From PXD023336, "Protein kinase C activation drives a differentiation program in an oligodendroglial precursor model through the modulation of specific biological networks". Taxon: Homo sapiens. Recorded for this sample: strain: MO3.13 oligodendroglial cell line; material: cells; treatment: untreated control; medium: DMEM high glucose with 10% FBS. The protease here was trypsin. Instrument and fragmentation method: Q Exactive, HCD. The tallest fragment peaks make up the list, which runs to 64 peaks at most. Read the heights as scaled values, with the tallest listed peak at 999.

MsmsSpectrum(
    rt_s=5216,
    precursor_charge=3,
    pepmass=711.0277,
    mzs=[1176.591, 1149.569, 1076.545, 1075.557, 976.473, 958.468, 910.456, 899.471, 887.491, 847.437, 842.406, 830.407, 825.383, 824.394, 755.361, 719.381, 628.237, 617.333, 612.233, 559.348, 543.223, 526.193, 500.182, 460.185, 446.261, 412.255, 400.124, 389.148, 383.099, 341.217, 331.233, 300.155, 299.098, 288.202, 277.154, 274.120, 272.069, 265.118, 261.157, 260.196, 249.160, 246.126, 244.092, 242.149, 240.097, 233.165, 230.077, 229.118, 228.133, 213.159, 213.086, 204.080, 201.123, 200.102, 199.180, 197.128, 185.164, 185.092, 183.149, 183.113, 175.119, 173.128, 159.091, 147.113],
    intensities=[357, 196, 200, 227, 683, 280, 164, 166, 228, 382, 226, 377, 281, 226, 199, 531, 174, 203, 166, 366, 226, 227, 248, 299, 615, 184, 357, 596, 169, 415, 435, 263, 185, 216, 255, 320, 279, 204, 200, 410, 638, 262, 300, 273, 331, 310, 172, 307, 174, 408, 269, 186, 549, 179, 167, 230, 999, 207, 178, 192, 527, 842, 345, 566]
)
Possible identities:
1) VLQANNDSITVEQC[+57.0215]LDALK - 0.99
PTMs: carbamidomethylation on C14; Elemental formula: C89H151N25O33S; Calculated monoisotopic mass: 2130.0627 Da; Precursor mass error: -0.7 ppm; Protein match: Paraneoplastic antigen-like protein 5 (PNMA5, Q96PV4); Protein positions: 214-232; Species: Homo sapiens
Peak identities: y1+ at 147.11; y2+ at 260.20; y3+ at 331.23; y4+ at 446.26; y5+ at 559.35; y6+ at 719.38; y7+ at 847.44; y8+ at 976.47; y9+ at 1075.56; y10+ at 1176.59; b2+ at 213.16; b3+ at 341.22; b4+ at 412.26; b7+ at 755.36; b8+ at 842.41; y7-NH3+ at 830.41; y8-H2O+ at 958.47; b8-H2O+ at 824.39; b8-NH3+ at 825.38; a2+ at 185.16; internal SI-CO at 173.13; internal SI-H2O at 183.11; internal QA at 200.10; internal SI at 201.12; internal VE at 229.12; internal ND at 230.08; internal LQ at 242.15; internal C[+57.0215]L-CO at 246.13; internal C[+57.0215]L at 274.12; internal LDA at 300.16; internal C[+57.0215]LD at 389.15; internal C[+57.0215]LDA at 460.19